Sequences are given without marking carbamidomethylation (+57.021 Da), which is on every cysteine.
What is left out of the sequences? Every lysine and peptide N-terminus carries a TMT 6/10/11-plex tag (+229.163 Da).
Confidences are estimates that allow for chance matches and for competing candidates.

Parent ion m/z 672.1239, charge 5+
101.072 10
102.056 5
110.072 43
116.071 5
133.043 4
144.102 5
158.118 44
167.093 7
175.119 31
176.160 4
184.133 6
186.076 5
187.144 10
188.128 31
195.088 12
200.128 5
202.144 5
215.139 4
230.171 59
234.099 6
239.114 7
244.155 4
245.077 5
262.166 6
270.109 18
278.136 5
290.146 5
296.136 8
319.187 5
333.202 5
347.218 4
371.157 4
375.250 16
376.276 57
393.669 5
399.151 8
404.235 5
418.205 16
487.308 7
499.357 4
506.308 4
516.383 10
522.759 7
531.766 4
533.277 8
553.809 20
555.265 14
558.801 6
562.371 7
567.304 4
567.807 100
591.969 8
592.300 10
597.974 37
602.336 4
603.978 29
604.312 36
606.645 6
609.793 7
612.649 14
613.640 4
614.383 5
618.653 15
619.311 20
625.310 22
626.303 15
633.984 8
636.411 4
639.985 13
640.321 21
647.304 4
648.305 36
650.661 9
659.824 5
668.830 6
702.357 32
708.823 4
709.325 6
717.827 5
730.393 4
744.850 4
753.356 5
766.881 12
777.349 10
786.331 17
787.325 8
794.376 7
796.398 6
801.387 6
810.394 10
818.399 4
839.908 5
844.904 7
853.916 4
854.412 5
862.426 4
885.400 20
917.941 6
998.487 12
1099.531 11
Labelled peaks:
| m/z | ion |
|---|---|
| 175.12 | y1 +R |
| 290.15 | y2 +D |
| 418.21 | y3 +Q |
| 555.27 | y4 +H |
| 278.14 | y4^2+ |
| 626.30 | y5 +A |
| 786.33 | y6 +C |
| 393.67 | y6^2+ |
| 885.40 | y7 +V |
| 998.49 | y8 +I |
| 1099.53 | y9 +T |
| 647.30 | y11^2+ +GH |
| 404.24 | b2 +SS |
| 533.28 | b3 +E |
| 648.31 | b4 +D |
| 777.35 | b5 +E |
| 567.81 | b6^2+ +K |
| 702.36 | b9^2+ +PGD |
| 766.88 | b10^2+ +E |
| 810.39 | b11^2+ +S |
| 853.92 | b12^2+ +S |
| 917.94 | b13^2+ +Q |
| 753.36 | b17^3+ |
| 609.79 | y10-18^2+ |
| 558.80 | b6-18^2+ |
| 801.39 | b11-18^2+ |
| 844.90 | b12-18^2+ |
| 270.11 | int. PGD |
| 296.14 | int. TGH |
| 399.15 | int. PGDE |
| 602.34 | int. DEK |
| 101.07 | immonium Q |
| 102.06 | immonium E |
| 110.07 | immonium H |
| 133.04 | immonium C(cam) |
| 230.17 | cleaved tag |
| 854.41 | b12^2+ iso1 |
Candidate: SSEDEKPGDESSQQTGHTIVCAHQDR - very strong
Elemental formula: C130[13C]8H220N40[15N]2O53S
Theoretical neutral mass: 3355.5741 Da
Mass error: +2.7 ppm
Share of listed intensity explained: 46%
Bonds covered: 20 of 25
Protein: Acyl-CoA-binding domain-containing protein 5 (Acbd5, Q5XG73)
Taxon: Mus musculus
Order taken from the database: S1-S2, P7-D9, Q14-T15, G16-H17

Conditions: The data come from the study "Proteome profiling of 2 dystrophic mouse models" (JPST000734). The sample under study is from Mus musculus. The sample: strain: C57BL/6 background; material: tibialis anterior muscle; health: mixed: healthy and Duchenne muscular dystrophy models; time: 16 weeks of age; multiplexed genotypes: wild type, mdx, mdx52 (3 mice each); fraction: IEF fraction 55. Protease: trypsin. Setup: Q Exactive, HCD.